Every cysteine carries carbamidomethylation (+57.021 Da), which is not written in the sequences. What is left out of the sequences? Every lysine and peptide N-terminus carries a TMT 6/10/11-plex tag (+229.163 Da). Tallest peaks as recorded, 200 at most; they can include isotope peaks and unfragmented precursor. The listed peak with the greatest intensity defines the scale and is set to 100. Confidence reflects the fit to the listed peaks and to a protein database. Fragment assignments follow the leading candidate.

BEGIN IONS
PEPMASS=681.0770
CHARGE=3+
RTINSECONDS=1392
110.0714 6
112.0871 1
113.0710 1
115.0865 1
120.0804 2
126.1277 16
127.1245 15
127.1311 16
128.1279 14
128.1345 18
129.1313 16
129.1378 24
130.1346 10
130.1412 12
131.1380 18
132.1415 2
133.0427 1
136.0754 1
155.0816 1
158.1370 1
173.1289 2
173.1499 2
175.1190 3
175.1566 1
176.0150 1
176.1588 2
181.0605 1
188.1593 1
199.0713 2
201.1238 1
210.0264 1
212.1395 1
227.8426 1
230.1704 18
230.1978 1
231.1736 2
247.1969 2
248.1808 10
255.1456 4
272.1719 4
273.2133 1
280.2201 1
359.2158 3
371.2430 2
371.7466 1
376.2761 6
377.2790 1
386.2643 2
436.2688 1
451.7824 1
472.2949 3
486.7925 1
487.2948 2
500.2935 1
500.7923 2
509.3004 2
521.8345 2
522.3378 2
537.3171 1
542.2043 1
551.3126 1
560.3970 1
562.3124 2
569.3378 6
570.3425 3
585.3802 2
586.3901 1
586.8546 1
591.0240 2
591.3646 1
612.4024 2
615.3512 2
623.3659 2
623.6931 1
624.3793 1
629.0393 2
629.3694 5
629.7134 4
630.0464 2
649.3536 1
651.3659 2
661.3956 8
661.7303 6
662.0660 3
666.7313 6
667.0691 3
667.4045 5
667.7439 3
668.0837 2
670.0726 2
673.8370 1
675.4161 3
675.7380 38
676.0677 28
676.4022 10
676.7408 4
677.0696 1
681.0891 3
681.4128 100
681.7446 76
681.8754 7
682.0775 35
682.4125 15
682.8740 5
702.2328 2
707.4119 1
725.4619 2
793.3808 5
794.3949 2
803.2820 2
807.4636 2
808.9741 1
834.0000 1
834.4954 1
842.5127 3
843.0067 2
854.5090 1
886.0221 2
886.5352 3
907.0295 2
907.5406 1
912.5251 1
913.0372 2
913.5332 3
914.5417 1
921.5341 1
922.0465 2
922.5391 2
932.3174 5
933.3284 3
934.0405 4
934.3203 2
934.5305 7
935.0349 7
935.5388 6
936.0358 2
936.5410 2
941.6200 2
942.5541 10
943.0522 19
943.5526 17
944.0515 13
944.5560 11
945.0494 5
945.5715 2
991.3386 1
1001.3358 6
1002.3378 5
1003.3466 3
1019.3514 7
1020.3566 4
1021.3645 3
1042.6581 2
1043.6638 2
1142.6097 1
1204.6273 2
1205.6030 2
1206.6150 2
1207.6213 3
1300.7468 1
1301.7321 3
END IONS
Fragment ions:
175.1190 → y1
272.1719 → y2
941.6200 → y7
1042.6581 → y8
521.8345 → y8++
1300.7468 → y10
359.2158 → b1
472.2949 → b2
585.3802 → b3
371.2430 → b4++
500.2935 → b6++
934.0405 → b13++
255.1456 → y2-NH3
612.4024 → y3-NH3
112.0871 → immonium R-NH3
230.1704 → whole tag
126.1277 → reporter
127.1245 → reporter
127.1311 → reporter
128.1279 → reporter
128.1345 → reporter
129.1313 → reporter
129.1378 → reporter
130.1346 → reporter
130.1412 → reporter
131.1380 → reporter
132.1415 → reporter isotope
231.1736 → whole tag isotope
371.7466 → b4++ isotope
522.3378 → y8++ isotope
Possible sequences:
* ELLREETGAALKPR [0.90]
Modifications: only the fixed ones
Elemental formula: C84[13C]8H159N23[15N]2O26
Calculated monoisotopic mass: 2040.2097 Da
Error: -0.3 ppm
Explained intensity: 24%
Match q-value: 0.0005
Protein match: Collagen alpha-1(XVIII) chain (COL18A1, P39060)
Position in protein: 675-688
Organism: Homo sapiens
Observed mass: 2040.209 Da

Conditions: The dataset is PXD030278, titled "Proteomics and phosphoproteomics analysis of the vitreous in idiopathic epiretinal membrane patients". Sample source (organism): Homo sapiens. The study characterizes the vitreous proteome and phosphoproteome of patients with idiopathic epiretinal membrane, compared with patients with idiopathic macular hole as controls, to find fibrosis-related biomarkers and therapeutic targets. Samples were TMT-labelled and pooled, with parallel reaction monitoring used for verification. Recorded for this sample: material: vitreous humor. Proteolytic enzyme: trypsin. The peptide ions were fragmented by HCD; the mass spectrometer was Orbitrap Exploris 480.